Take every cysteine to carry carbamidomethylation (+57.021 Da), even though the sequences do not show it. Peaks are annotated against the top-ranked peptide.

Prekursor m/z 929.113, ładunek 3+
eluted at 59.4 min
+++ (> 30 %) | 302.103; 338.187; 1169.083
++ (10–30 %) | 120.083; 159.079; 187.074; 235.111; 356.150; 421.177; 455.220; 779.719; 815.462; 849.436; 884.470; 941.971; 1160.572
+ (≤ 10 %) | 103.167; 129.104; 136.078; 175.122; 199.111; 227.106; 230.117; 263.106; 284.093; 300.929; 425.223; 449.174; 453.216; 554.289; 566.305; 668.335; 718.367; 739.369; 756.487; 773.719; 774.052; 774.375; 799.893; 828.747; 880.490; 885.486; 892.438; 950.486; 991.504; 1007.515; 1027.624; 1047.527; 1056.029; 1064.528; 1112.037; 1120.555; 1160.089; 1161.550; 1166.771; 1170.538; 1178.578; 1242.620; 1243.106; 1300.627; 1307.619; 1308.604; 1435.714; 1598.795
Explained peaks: 175.122 = y1, 338.187 = y2, 453.216 = y3, 566.305 = y4, 849.436 = y6, 425.223 = y6++, 950.486 = y7, 1007.515 = y8, 1064.528 = y9, 1178.578 = y10, 1307.619 = y11, 1435.714 = y12, 718.367 = y12++, 1598.795 = y13, 799.893 = y13++, 892.438 = y15++, 941.971 = y16++, 991.504 = y17++, 1056.029 = y18++, 1120.555 = y19++, 1169.083 = y20++, 1242.620 = y21++, 828.747 = y21+++, 187.074 = b2, 302.103 = b3, 449.174 = b4, 1160.572 = y10-H2O, 1161.550 = y10-NH3, 1112.037 = y19-NH3++, 284.093 = b3-H2O, 159.079 = a2, 421.177 = a4, 199.111 = int(TP), 227.106 = int(PE), 235.111 = int(AY), 263.106 = int(DF), 356.150 = int(PEE), 455.220 = int(PEEV), 554.289 = int(PEEVV), 668.335 = int(PEEVVN), 120.083 = imm(F), 136.078 = imm(Y)
Candidates, best first:
  DADFPEEVVNAYKENGGTPWLDYR (99%)
PTMs: none; Elemental formula: C125H177N31O42; Explained intensity: 80%; Cleavages seen: 20 of 23; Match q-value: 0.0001; Protein's organism: Brochothrix thermosphacta; Residues the ladder does not order: D1-A2, N10-A11, P19-W20

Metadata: Recorded for this sample: material: bacterial cells; medium: meat simulation medium; time: exponential growth phase. Protease for the digest: trypsin. Data were collected with HCD fragmentation on Q Exactive HF-X.